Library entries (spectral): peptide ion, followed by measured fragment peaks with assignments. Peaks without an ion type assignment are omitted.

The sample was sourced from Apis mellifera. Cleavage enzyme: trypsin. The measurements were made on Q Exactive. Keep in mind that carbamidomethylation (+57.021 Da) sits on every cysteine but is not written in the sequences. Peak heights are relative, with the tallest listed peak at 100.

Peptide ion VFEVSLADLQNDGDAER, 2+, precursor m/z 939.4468
120.081	22	imm(F)
173.127	4	int(SL-CO)
175.119	17	y1
183.112	5	int(SL-H2O)
201.123	12	int(SL)
219.149	40	a2
247.143	52	b2
277.119	30	int(FE)
282.180	13	int(VSL-H2O)
300.191	4	int(VSL)
375.198	34	y3
376.186	58	b3
547.245	45	y5
776.314	29	y7
887.354	19	y8-NH3
904.370	7	y8
1017.461	42	y9
1132.489	53	y10
1203.521	92	y11
1316.600	25	y12
1385.625	6	y13-H2O
1403.637	100	y13
Estimated confidence: near certain

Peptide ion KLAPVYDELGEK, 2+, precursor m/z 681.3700
129.102	99	y1-H2O
130.086	18	y1-NH3
136.076	27	imm(Y)
147.113	31	y1
295.212	16	b3-H2O
313.222	17	b3
333.178	20	y3
446.259	19	y4
475.217	13	int(PVYD)
575.300	18	y5
604.260	16	int(PVYDE)
690.326	18	y6
853.389	57	y7
1049.513	100	y9
1120.544	79	y10
1233.618	16	y11
Estimated confidence: near certain